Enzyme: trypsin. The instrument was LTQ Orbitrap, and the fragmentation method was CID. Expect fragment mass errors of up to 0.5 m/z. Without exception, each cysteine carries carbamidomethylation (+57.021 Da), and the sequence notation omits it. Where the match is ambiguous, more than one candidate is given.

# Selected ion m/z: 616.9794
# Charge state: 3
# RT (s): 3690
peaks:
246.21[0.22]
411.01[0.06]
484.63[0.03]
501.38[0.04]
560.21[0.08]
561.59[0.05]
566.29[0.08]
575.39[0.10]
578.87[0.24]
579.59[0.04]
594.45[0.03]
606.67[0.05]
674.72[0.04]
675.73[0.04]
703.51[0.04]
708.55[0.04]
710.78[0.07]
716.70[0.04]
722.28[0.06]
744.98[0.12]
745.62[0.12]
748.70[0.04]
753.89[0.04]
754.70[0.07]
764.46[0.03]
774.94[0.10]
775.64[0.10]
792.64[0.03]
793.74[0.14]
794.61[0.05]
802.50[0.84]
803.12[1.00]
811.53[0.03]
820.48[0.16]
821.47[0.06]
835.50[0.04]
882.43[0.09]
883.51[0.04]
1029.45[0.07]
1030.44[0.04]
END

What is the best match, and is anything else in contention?
DGKEAFYAFPYKADVK
Match probability: 99%

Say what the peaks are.
ion	m/z
y2	246.21
b5	501.38
y15^3	578.87
b13^2	744.98
y13^2	774.94
b14-H2O^2 or b14-NH3^2	793.74
b14^2	802.50
b7	811.53
y7	820.48
y7 13C	821.47
b8	882.43
b8 13C	883.51
b9	1029.45
b9 13C	1030.44

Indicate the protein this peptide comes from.
Carbohydrate ABC transporter substrate-binding protein (E0H31_22455, A0A8G2IVY6, Rhizobium leguminosarum), residues 156 to 171 (other genes whose proteins hold it: 1).

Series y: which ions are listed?
y2, y7, y13 and y15.